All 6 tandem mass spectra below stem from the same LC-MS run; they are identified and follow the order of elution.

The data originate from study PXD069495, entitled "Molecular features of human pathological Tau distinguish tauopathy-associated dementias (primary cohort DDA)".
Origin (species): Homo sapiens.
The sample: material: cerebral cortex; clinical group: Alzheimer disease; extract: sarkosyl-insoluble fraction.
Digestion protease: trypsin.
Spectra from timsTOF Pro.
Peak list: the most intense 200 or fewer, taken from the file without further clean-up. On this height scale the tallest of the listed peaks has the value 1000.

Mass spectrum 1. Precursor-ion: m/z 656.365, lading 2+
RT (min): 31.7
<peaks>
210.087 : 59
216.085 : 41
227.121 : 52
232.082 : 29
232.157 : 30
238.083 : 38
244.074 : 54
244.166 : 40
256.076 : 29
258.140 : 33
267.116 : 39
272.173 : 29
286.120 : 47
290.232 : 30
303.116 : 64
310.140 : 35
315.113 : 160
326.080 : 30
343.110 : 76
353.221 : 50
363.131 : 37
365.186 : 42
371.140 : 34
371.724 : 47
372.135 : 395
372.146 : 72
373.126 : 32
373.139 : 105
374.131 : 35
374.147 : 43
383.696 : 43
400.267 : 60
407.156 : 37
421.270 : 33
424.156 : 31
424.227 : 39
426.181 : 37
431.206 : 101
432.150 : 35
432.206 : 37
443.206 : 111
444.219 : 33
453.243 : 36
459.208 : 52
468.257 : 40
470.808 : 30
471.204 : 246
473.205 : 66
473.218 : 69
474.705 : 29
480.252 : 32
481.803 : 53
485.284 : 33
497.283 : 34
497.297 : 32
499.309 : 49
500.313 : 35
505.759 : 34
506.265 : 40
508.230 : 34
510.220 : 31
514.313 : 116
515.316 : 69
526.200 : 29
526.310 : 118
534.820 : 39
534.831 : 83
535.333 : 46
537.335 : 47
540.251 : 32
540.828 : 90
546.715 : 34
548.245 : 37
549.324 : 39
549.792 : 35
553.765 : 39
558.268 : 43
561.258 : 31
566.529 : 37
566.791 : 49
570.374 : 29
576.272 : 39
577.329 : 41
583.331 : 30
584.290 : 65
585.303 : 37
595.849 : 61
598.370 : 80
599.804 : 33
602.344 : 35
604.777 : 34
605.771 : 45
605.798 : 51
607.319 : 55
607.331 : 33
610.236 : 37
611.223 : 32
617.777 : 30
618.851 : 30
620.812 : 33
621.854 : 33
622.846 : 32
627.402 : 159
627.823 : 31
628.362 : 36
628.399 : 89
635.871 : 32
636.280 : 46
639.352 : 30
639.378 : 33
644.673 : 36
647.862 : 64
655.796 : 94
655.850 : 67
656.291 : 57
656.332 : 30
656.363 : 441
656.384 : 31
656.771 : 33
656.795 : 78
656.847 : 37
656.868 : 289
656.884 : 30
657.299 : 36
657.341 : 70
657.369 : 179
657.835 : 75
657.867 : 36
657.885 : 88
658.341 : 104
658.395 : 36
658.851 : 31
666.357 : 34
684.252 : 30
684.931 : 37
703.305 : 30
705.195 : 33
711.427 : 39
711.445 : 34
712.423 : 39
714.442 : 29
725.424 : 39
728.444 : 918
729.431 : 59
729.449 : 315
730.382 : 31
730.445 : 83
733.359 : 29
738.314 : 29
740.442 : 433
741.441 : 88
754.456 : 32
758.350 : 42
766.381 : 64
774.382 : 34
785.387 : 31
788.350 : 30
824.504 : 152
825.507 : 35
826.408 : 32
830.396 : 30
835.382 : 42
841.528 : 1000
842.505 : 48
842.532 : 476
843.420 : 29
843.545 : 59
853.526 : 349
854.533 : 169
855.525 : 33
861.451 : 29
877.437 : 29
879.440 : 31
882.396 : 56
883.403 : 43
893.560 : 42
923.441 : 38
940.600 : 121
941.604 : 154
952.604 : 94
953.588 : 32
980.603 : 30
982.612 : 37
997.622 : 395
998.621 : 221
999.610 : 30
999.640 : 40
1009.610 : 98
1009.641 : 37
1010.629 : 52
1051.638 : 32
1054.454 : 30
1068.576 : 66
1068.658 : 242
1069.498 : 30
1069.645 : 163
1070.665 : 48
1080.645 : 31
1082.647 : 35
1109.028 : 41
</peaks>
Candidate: GC(+71.04)T(-18.01)GVITLNRPK
Est. probability: 90%
Marked peaks: 244.166: y2, 315.113: b3, 353.221: int(T(-18.01)GVI), 372.135: b4, 373.139: b4 M+1, 374.147: b4 M+2, 400.267: y3, 421.270: y7 2+, 443.206: a5, 470.808: y8 2+, 471.204: b5, 485.284: int(TLNR), 497.283: y4-NH3, 499.309: y9 2+, 514.313: y4, 515.316: y4 M+1, 540.828: y10 2+, 584.290: b6, 618.851: y11-H2O 2+, 627.402: y5, 647.862: precursor-NH3 2+, 656.363: precursor 2+, 711.427: y6-NH3, 728.444: y6, 729.449: y6 M+1, 824.504: y7-NH3, 825.507: y7-NH3 M+1, 841.528: y7, 842.532: y7 M+1, 940.600: y8, 980.603: y9-NH3, 997.622: y9, 998.621: y9 M+1, 1068.576: b10, 1080.645: y10

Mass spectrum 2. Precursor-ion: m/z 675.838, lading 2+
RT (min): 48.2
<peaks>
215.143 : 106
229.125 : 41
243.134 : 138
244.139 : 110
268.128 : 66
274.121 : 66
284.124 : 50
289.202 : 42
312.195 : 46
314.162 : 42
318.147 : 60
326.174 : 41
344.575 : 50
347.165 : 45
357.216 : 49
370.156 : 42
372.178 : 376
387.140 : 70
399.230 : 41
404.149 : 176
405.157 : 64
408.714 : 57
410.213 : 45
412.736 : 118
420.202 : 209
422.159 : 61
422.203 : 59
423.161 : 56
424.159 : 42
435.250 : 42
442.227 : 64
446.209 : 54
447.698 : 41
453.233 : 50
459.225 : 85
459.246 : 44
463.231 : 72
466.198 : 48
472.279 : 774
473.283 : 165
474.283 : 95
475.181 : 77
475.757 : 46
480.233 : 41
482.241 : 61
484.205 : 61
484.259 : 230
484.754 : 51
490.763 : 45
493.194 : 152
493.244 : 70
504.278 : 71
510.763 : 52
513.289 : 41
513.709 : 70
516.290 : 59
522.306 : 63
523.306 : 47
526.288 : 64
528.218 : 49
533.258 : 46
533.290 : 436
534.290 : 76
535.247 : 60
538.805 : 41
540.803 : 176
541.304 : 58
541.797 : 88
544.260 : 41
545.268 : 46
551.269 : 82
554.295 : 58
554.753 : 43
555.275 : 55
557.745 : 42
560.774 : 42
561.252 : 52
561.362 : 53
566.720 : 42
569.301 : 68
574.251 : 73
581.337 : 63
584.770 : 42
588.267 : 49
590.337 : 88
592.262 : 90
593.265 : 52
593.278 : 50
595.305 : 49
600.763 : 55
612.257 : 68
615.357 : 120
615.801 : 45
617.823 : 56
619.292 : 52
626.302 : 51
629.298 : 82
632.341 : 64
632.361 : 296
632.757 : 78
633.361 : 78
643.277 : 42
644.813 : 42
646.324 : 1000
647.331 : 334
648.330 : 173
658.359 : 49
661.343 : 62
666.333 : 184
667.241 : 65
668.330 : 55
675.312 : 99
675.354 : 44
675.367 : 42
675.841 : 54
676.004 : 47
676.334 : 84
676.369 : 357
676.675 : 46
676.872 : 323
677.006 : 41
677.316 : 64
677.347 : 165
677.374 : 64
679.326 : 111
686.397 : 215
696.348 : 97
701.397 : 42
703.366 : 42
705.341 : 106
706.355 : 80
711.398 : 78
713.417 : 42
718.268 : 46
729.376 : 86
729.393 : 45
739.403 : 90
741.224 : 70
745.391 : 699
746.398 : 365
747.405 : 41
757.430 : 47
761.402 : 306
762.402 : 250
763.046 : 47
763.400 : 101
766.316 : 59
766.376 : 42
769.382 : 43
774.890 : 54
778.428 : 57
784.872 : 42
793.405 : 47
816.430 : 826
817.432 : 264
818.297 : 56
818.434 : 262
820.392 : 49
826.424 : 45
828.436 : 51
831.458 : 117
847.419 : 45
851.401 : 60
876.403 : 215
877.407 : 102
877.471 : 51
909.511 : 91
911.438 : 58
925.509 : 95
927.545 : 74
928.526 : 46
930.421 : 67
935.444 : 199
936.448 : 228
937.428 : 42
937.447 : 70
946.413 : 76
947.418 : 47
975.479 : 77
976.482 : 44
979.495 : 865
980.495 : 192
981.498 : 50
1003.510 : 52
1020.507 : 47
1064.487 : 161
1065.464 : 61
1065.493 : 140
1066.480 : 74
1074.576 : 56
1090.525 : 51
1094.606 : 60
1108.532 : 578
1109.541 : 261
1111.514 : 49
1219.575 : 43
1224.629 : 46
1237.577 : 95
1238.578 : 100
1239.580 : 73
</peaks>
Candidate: IEEYAVC(+71.04)PDLK
Est. probability: 99%
Marked peaks: 215.143: a2, 243.134: b2, 274.121: int(VC(+71.04)), 326.174: int(PDL), 357.216: y3-H2O, 372.178: b3, 404.149: int(EEY-H2O), 408.714: y7 2+, 422.159: int(EEY), 472.279: y4, 473.283: y4 M+1, 474.283: y4 M+2, 493.194: int(EEYA), 535.247: b4, 588.267: b5-H2O, 619.292: y10 2+, 629.298: y5-NH3, 646.324: y5, 647.331: y5 M+1, 648.330: y5 M+2, 677.347: a6, 705.341: b6, 745.391: y6, 746.398: y6 M+1, 747.405: y6 M+2, 816.430: y7, 817.432: y7 M+1, 818.434: y7 M+2, 979.495: y8, 980.495: y8 M+1, 981.498: y8 M+2, 1090.525: y9-H2O, 1108.532: y9, 1109.541: y9 M+1, 1219.575: y10-H2O, 1237.577: y10, 1238.578: y10 M+1, 1239.580: y10 M+2

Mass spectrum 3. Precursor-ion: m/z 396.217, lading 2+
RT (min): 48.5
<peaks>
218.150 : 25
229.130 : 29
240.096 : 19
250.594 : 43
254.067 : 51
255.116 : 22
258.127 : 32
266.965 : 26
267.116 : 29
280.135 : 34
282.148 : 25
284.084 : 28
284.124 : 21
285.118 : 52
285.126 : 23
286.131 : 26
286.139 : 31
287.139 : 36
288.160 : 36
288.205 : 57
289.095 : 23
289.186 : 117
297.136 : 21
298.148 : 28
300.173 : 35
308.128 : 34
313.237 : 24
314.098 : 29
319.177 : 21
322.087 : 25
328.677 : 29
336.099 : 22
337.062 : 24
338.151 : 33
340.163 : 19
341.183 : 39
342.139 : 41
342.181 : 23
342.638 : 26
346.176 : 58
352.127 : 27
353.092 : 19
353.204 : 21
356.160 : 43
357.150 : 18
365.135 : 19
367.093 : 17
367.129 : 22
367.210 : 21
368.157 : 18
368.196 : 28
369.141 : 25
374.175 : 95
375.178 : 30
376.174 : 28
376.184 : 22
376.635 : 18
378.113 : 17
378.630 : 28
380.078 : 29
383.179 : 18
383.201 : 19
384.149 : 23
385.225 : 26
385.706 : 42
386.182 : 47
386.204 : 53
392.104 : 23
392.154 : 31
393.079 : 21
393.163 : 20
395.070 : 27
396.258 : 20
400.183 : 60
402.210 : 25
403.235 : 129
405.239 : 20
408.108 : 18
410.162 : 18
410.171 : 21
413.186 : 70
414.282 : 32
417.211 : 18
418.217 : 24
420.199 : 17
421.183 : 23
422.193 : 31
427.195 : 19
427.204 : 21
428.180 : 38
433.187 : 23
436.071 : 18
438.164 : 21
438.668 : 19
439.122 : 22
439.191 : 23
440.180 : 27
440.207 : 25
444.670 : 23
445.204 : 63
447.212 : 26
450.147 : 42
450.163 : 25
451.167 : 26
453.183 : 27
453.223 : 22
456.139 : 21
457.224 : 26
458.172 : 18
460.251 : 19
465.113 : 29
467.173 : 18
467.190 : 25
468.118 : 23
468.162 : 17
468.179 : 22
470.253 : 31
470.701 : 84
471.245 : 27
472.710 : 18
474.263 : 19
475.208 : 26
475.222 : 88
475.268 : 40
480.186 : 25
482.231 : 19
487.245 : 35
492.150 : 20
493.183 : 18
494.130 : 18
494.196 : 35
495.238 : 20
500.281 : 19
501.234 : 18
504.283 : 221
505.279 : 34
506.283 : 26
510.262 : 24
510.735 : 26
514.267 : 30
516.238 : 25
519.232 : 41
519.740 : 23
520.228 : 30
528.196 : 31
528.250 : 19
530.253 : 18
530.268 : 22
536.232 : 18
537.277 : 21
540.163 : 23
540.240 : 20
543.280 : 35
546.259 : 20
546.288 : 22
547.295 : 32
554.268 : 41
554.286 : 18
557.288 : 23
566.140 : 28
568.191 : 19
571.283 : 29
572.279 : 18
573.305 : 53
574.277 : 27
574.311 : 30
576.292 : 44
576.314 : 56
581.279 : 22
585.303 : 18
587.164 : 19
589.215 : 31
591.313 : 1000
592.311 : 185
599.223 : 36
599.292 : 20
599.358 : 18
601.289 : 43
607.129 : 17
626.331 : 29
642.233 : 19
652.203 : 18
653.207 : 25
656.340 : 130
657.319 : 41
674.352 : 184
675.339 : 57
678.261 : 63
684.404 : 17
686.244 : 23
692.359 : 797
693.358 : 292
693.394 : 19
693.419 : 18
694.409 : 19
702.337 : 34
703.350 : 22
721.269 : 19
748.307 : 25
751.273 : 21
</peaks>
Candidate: VTSTNAAK
Est. probability: 99%
Marked peaks: 218.150: y2, 287.139: int(TNA), 288.160: b3, 289.186: y3, 386.204: y4-NH3, 403.235: y4, 487.245: y5-NH3, 504.283: y5, 546.288: a6, 573.305: y6-H2O, 574.277: b6, 574.311: y6-H2O M+1, 591.313: y6, 592.311: y6 M+1, 674.352: y7-H2O, 675.339: y7-NH3, 692.359: y7, 693.358: y7 M+1

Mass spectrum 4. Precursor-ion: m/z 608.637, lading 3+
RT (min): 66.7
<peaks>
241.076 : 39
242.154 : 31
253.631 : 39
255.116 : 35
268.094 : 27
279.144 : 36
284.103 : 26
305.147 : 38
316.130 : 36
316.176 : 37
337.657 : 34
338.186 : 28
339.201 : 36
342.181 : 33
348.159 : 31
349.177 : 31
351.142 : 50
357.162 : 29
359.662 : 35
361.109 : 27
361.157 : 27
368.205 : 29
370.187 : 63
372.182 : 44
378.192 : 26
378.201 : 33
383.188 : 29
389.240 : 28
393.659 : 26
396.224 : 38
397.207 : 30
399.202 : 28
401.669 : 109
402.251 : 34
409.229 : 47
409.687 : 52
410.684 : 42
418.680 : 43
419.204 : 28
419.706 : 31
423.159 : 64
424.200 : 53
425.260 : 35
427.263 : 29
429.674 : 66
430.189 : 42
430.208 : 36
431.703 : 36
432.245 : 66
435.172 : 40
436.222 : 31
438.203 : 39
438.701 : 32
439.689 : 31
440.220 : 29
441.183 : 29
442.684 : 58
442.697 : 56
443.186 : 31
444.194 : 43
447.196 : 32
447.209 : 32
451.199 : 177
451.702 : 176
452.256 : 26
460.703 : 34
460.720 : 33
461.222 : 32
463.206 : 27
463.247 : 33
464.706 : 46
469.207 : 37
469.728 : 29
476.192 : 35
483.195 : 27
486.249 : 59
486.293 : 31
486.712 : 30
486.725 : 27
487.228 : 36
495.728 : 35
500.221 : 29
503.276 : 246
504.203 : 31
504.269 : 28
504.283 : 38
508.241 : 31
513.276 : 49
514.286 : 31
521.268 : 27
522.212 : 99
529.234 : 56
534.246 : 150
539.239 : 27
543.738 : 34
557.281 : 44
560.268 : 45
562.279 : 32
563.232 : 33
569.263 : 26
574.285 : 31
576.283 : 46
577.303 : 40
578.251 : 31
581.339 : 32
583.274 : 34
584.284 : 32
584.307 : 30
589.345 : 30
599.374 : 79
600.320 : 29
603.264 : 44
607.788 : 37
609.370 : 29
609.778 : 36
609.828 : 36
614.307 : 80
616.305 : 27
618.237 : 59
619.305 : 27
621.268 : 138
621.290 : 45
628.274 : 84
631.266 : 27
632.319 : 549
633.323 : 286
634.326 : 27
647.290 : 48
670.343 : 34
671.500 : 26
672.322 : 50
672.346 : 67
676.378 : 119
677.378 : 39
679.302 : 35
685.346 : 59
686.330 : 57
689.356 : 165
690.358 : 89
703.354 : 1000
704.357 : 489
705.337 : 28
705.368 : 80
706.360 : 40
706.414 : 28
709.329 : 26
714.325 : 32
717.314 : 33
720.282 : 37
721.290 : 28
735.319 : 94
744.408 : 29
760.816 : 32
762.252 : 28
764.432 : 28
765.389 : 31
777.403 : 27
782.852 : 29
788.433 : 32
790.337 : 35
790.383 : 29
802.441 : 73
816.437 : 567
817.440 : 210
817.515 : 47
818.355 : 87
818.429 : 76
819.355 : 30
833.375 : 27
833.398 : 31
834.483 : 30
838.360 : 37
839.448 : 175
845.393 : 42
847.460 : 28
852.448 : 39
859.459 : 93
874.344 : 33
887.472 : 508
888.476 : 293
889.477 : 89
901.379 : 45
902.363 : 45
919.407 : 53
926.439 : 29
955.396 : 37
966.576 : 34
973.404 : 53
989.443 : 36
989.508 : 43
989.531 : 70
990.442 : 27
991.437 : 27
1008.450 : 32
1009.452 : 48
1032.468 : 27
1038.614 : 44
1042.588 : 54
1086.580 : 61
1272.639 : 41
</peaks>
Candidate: VC(+71.04)M(+15.99)LSNTTAIAEAWAR
Est. probability: 99%
Marked peaks: 348.159: int(M(+15.99)LS), 357.162: b3-CH4SO, 432.245: y3, 435.172: int(C(+71.04)M(+15.99)L), 486.249: y4-NH3, 503.276: y4, 504.283: y4 M+1, 534.246: b4, 557.281: b5-CH4SO, 603.264: b5-H2O, 614.307: y5-H2O, 621.268: b5, 632.319: y5, 633.323: y5 M+1, 634.326: y5 M+2, 685.346: y6-H2O, 686.330: y6-NH3, 703.354: y6, 704.357: y6 M+1, 717.314: b6-H2O, 735.319: b6, 816.437: y7, 817.440: y7 M+1, 818.355: b7-H2O, 819.355: b7-H2O M+1, 887.472: y8, 888.476: y8 M+1, 889.477: y8 M+2, 919.407: b8-H2O, 991.437: b9-NH3, 1008.450: b9, 1272.639: y12-H2O

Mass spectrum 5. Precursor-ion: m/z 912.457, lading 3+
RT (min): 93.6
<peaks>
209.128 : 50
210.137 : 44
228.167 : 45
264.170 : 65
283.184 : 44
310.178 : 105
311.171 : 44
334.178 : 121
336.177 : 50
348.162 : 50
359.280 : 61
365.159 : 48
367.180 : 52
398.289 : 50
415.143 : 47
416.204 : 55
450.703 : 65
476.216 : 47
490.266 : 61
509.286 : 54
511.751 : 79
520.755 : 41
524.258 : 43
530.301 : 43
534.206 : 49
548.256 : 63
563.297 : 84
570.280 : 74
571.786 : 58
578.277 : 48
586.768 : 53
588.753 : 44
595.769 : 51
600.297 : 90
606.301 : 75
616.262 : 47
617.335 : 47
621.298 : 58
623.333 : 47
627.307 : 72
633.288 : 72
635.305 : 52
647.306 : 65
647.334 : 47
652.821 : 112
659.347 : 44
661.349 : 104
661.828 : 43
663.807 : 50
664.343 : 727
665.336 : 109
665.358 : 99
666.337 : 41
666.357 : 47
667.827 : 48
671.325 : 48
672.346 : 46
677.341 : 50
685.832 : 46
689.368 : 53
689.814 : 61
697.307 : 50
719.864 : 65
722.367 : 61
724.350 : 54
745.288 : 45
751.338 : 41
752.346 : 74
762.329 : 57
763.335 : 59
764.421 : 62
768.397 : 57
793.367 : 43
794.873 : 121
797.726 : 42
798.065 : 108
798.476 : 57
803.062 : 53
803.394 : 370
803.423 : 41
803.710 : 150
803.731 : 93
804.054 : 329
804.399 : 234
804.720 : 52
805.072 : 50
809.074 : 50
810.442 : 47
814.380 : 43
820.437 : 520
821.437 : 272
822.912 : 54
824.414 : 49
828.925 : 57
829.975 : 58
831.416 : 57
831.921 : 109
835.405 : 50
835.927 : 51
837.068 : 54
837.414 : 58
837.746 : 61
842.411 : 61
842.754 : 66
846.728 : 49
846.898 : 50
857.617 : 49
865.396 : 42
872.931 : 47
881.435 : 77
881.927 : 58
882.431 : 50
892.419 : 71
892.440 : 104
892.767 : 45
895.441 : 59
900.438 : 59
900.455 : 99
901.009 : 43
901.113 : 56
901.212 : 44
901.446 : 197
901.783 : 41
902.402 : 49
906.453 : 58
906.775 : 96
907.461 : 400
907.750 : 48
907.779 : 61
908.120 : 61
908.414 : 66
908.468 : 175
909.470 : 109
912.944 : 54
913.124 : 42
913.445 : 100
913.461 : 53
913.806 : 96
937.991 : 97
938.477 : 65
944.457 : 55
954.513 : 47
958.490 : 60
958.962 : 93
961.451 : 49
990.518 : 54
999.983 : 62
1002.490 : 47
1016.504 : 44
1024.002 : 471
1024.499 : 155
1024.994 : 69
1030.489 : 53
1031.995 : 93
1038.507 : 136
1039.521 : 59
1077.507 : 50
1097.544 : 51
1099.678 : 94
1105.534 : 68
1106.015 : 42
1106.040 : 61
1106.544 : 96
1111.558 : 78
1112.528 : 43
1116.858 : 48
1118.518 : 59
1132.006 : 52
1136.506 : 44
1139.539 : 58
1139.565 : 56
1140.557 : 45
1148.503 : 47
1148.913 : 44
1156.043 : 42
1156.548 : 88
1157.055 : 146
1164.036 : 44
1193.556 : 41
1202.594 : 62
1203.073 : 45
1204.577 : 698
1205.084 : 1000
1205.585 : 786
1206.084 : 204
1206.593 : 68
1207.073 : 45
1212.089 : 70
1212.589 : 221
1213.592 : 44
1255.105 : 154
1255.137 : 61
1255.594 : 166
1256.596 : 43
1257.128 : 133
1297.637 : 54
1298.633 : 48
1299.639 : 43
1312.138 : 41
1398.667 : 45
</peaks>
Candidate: LP(+15.99)TPTYGDLN(+0.98)HLVSATMSGVTTC(+71.04)LR
Est. probability: 85%
Marked peaks: 209.128: b2-H2O, 310.178: b3-H2O, 476.216: int(VTTC(+71.04)), 563.297: y4, 570.280: y10 2+, 633.288: int(P(+15.99)TPTYG), 647.306: int(PTYGDL), 664.343: y5, 719.864: b13 2+, 803.394: y22 3+, 803.731: y22 3+ M+1, 820.437: y7, 821.437: y7 M+1, 837.068: y23 3+, 872.931: y16-NH3 2+, 881.435: y16 2+, 906.453: precursor-H2O 3+, 906.775: precursor-NH3 3+, 907.461: y8, 1024.002: y19 2+, 1024.499: y19 2+ M+1, 1024.994: y19 2+ M+2, 1038.507: y9, 1105.534: y20 2+, 1106.040: y20 2+ M+1, 1106.544: y20 2+ M+2, 1139.565: y10, 1193.556: y11-NH3, 1204.577: y22 2+, 1205.084: y22 2+ M+1, 1205.585: y22 2+ M+2, 1206.084: y22 2+ M+3, 1255.105: y23 2+, 1297.637: y12, 1298.633: y12 M+1, 1299.639: y12 M+2

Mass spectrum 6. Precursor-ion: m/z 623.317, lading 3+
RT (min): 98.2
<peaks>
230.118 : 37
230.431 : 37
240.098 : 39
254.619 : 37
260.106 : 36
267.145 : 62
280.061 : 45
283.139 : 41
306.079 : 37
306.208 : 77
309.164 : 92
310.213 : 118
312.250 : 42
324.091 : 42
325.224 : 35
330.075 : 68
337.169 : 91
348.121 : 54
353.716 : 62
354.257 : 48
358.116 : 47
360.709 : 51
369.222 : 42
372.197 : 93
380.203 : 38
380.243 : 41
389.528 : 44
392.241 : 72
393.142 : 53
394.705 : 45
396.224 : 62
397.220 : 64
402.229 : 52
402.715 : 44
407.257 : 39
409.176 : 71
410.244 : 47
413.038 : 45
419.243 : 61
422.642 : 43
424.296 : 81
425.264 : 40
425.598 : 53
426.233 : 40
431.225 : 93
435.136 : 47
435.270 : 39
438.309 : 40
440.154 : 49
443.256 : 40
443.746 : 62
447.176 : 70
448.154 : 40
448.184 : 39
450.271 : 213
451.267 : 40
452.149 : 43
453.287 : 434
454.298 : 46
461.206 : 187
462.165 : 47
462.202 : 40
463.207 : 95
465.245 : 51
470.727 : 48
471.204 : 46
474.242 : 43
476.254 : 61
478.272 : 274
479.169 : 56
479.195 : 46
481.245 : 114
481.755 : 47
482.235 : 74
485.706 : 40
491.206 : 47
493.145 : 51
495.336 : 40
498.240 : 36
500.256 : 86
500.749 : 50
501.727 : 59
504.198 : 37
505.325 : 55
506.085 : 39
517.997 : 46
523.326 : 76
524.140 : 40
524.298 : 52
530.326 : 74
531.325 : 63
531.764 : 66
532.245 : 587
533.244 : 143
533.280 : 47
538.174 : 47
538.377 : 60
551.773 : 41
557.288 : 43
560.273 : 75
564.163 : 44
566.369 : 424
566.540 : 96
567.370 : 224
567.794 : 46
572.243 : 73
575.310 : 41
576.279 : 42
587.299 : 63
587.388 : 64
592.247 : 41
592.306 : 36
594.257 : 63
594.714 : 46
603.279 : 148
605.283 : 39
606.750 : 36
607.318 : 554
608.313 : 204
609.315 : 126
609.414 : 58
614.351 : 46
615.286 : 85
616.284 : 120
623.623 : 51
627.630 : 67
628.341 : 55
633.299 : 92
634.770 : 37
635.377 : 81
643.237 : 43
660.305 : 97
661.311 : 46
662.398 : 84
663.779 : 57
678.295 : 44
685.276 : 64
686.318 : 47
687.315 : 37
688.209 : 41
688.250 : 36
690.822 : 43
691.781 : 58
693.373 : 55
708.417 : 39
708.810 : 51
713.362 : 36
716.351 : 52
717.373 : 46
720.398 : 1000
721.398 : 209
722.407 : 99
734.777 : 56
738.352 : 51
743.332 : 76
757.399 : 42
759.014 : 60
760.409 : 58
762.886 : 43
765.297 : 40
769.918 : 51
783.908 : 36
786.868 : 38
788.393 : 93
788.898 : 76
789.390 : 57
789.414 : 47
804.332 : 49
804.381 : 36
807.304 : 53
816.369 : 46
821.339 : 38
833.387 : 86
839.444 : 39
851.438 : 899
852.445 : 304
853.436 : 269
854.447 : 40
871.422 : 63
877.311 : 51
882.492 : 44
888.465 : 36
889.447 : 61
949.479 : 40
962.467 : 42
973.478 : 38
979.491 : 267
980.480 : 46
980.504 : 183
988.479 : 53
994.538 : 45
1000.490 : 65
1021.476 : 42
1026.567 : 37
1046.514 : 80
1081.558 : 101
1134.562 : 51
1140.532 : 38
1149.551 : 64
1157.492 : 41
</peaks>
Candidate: AGKPVIC(+47.98)ATQMLESMIK
Est. probability: 90%
Marked peaks: 310.213: int(PVI), 325.224: int(KPV), 348.121: int(ESM), 360.709: y6 2+, 394.705: b8 2+, 435.270: b5-H2O, 438.309: int(KPVI), 453.287: b5, 461.206: int(PVIC(+47.98)), 474.242: int(TQML), 478.272: y4, 481.245: y8-H2O 2+, 500.256: b10-H2O 2+, 500.749: b10-NH3 2+, 531.764: y9-H2O 2+, 532.245: int(PVIC(+47.98)A), 533.244: int(PVIC(+47.98)A) M+1, 566.369: b6, 567.370: b6 M+1, 607.318: y5, 717.373: b7, 720.398: y6, 721.398: y6 M+1, 722.407: y6 M+2, 760.409: a8, 788.393: b8, 789.390: b8 M+1, 851.438: y7, 852.445: y7 M+1, 871.422: b9-H2O, 889.447: b9, 962.467: y8-NH3, 979.491: y8, 1000.490: b10-NH3, 1134.562: y10-NH3